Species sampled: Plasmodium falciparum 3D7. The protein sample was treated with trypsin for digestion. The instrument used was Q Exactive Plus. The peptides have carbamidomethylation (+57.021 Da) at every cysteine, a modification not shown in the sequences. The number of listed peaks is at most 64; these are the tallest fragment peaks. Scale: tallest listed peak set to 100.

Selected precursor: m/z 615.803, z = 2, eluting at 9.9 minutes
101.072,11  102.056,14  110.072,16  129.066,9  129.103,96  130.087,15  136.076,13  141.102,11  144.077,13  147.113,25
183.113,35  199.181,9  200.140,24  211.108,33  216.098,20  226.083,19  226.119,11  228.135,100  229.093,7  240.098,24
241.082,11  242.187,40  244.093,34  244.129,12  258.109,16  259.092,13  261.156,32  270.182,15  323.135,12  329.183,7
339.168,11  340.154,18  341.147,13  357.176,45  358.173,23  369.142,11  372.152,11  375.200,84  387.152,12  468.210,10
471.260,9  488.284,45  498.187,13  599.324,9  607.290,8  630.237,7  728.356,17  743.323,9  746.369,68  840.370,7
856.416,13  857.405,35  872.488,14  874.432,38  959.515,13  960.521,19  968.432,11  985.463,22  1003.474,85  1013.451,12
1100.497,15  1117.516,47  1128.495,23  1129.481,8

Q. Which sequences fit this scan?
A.
1) INEQEEINNK - 99%

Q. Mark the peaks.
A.
  101.072 imm. Q
  102.056 imm. E
  129.103 y_1-H2O+
  130.087 y_1-NH3+
  147.113 y_1+
  200.140 a_2+
  211.108 b_2-NH3+
  216.098 int(NE-CO)
  226.083 int(NE-H2O)
  228.135 b_2+
  229.093 int(NN)
  240.098 int(EQ-H2O)
  241.082 int(EE-H2O)
  244.093 int(NE)
  244.129 y_2-NH3+
  258.109 int(EQ)
  259.092 int(EE)
  261.156 y_2+
  329.183 a_3+
  339.168 b_3-H2O+
  340.154 b_3-NH3+
  357.176 b_3+
  358.173 y_3-NH3+
  369.142 int(EQE-H2O)
  372.152 int(NEQ)
  375.200 y_3+
  387.152 int(EQE)
  468.210 b_4-NH3+
  471.260 y_4-NH3+
  488.284 y_4+
  607.290 parent-NH3++
  728.356 y_6-H2O+
  743.323 b_6+
  746.369 y_6+
  857.405 y_7-NH3+
  874.432 y_7+
  985.463 y_8-H2O+
  1003.474 y_8+
  1100.497 y_9-NH3+
  1117.516 y_9+

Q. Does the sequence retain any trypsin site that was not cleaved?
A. Zero missed sites.

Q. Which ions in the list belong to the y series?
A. y1, y2, y3, y4, y6, y7, y8 and y9.

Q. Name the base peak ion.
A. It is b_2+ at m/z 228.135: the first 2 residues (IN), charge 1+.